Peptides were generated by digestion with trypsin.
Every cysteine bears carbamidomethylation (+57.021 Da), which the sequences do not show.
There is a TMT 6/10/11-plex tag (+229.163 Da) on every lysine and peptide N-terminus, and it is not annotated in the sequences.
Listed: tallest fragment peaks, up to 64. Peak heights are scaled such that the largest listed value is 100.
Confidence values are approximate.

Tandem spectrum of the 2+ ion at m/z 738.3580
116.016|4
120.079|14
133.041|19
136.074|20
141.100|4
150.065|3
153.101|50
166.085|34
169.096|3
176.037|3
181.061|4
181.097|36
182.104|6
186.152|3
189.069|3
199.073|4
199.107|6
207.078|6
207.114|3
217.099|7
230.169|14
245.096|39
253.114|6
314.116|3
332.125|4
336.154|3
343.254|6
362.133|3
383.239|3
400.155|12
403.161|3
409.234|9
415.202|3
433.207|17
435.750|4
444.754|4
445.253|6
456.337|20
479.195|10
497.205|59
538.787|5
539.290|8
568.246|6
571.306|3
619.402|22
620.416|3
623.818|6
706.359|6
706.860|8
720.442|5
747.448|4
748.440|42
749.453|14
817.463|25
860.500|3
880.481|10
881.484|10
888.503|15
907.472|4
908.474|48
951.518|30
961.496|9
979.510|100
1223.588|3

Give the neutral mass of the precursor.
Computed: 1474.701 Da. Method: (m/z − 1.00728) × 2.

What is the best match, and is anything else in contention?
LLYECAPM(ox)SF [99%]

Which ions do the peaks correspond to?
b6 = 979.510 | y4 = 497.205 | b5 = 908.474 | b4 = 748.440 | int(PM(ox)) = 245.096 | y1 = 166.085 | a6 = 951.518 | b3 = 619.402 | imm(Y) = 136.074 | b2 = 456.337 | imm(C(cam)) = 133.041 | y4-CH4SO = 433.207 | whole tag = 230.169 | imm(F) = 120.079 | y3 = 400.155 | a5 iso1 = 881.484 | a5 = 880.481 | y4-H2O = 479.195 | b6-H2O = 961.496 | p-CH4SO^2+ iso1 = 706.860 | int(PM(ox)-CO) = 217.099 | y2 = 253.114 | p-CH4SO^2+ = 706.359 | y5 = 568.246 | b1 = 343.254 | a4 = 720.442 | int(AP-CO) = 141.100 | int(PM(ox)S) = 332.125 | b8 = 1223.588 | y3-CH4SO = 336.154 | int(AP) = 169.096 | int(PM(ox)S-H2O) = 314.116 | int(APM(ox)S) = 403.161

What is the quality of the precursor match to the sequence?
Theory gives m/z 738.3592; the error is then -1.7 ppm.

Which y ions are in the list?
y1, y2, y3, y4 and y5.